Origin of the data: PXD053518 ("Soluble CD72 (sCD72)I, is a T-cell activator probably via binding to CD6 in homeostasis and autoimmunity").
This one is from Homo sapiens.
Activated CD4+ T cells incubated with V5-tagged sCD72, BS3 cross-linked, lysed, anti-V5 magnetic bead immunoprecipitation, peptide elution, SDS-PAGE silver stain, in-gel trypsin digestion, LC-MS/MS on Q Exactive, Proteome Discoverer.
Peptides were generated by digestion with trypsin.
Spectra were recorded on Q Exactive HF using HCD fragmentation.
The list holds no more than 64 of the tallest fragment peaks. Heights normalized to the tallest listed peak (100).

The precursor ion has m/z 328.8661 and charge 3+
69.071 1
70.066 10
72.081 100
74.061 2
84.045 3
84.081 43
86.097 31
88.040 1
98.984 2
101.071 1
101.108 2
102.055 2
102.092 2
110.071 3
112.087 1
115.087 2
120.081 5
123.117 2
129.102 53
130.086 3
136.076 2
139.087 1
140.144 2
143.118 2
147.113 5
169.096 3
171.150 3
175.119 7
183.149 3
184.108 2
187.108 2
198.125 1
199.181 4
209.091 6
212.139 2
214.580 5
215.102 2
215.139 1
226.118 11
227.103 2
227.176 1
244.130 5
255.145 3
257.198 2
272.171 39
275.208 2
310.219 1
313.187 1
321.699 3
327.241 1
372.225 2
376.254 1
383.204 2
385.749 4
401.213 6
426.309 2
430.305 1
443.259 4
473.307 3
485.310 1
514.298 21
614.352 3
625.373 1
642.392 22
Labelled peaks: 175.119 -> y1, 272.171 -> y2, 401.213 -> y3, 514.298 -> y4, 642.392 -> y5, 321.699 -> y5^2, 385.749 -> y6^2, 443.259 -> y7^2, 215.102 -> b2, 255.145 -> y2-17, 383.204 -> y3-18, 313.187 -> y5-17^2, 187.108 -> a2, 209.091 -> EP-18 internal, 227.103 -> EP internal, 244.130 -> DK internal, 257.198 -> KK internal, 372.225 -> DKK internal, 485.310 -> DKKI internal, 70.066 -> imm. P, 72.081 -> imm. V, 84.045 -> imm. E-18, 84.081 -> imm. K-17, 86.097 -> imm. L/I, 88.040 -> imm. D, 101.108 -> imm. K, 102.055 -> imm. E, 112.087 -> imm. R-17
Top candidate: VDKKIEPR
Conf.: confident, 99%
Chemical formula: C43H77N13O13 | Calculated mass: 983.5764 Da | Precursor mass error: +0.1 ppm | Share of listed intensity explained: 70% | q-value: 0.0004 | Measured neutral mass: 983.576 Da | Order not fixed by the main ion series: none